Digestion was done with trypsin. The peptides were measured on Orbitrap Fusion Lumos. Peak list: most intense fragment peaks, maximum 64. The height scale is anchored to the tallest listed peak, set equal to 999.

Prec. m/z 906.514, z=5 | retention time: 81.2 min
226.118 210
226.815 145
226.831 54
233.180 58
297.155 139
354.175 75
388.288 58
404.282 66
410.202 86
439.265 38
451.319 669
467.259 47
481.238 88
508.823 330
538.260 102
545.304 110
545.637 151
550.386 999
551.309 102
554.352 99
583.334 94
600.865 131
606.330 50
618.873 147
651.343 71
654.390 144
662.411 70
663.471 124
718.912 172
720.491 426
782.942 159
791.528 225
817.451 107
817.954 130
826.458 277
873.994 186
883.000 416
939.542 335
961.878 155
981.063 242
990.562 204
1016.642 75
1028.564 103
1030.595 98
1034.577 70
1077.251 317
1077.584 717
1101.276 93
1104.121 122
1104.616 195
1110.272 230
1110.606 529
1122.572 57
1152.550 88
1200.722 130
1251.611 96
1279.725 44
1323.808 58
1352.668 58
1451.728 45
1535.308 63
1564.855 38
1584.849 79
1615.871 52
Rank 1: [TMTpro]-VGDK[TMTpro]VEAEQSLITVEGDK[TMTpro]ASMEVPSPQAGIVK[TMTpro] (prob. 0.99)
Monoisotopic mass: 4527.5252 Da; Explained intensity: 81%; Cleavages seen: 19 of 31; Order not fixed by the main ion series: G2-V5, T13-E15, G16-S20, M21-E22, P24-S25, P26-Q27
Peak labels: int. PQ (226.118); int. PQA (297.155); int. PQAG (354.175); b1 (404.282); int. PSPQ (410.202); y1 (451.319); int. PQAGI (467.259); int. PSPQA (481.238); y7²⁺ (508.823); int. PSPQAG (538.260); y2 (550.386); b5²⁺ (554.352); y9²⁺ (600.865); b6²⁺ (618.873); b7²⁺ (654.390); y3 (663.471); b8²⁺ (718.912); y4 (720.491); b9²⁺ (782.942); y5 (791.528); b10-H2O²⁺ (817.451); b10-H2O²⁺ isotope (817.954); b10²⁺ (826.458); b11-H2O²⁺ (873.994); b11²⁺ (883.000); b12²⁺ (939.542); b13-H2O²⁺ (981.063); b20³⁺ (990.562); y7 (1016.642); b14-H2O²⁺ (1030.595); b22³⁺ (1077.251); b22³⁺ isotope (1077.584); b15²⁺ (1104.121); b15²⁺ isotope (1104.616); b23³⁺ (1110.272); b23³⁺ isotope (1110.606); y9 (1200.722)